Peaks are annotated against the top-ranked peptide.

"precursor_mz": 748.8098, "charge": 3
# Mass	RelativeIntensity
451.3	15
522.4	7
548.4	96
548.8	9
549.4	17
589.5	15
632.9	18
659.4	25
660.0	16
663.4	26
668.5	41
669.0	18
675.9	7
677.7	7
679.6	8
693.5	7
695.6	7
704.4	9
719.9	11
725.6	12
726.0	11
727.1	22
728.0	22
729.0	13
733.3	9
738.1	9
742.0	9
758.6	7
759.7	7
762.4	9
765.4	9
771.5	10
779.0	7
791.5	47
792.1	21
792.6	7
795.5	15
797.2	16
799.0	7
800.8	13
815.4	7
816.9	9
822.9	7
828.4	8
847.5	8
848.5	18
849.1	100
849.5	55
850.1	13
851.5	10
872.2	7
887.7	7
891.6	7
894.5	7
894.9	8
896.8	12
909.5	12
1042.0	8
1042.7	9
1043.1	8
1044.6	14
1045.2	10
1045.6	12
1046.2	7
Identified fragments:
y1 +K(tmtpro) 451.3
y2 +P 548.4
y3 +D 663.4
y4 +V 762.4
y5 +F 909.5
b5 2+ 589.5
b6 2+ +S 632.9
b7 2+ +A 668.5
b8 2+ +F 742.0
b9 2+ +V 791.5
b10 2+ +D 849.1
y5-H2O 891.6
Suggested sequence: (tmtpro)-K(tmtpro)ITLLSAFVDPK(tmtpro)
Assignment confidence: near certain
PTMs: a TMTpro tag on the N-terminus, a TMTpro tag on K1 and a TMTpro tag on K12 | Elemental formula: C87[13C]21H181N17[15N]6O26 | Precursor mass error: +0.0 ppm | Share of listed intensity explained: 39% | Backbone bonds with an ion: 7 of 11 | Specificity: one end was not made by the enzyme | Order not shown by the fragments: K1-L5

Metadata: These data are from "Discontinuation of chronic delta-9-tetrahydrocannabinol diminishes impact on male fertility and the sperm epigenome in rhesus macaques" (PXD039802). Taxonomy: Macaca mulatta. Sample conditions: run type: fraction series; material: seminal fluid; mixed conditions: pre-THC, moderate THC, heavy THC and post-discontinuation samples plus pooled reference. enzyme=trypsin. Instrument = Orbitrap Fusion. Fragments were measured at unit resolution, so match them within 0.5 m/z.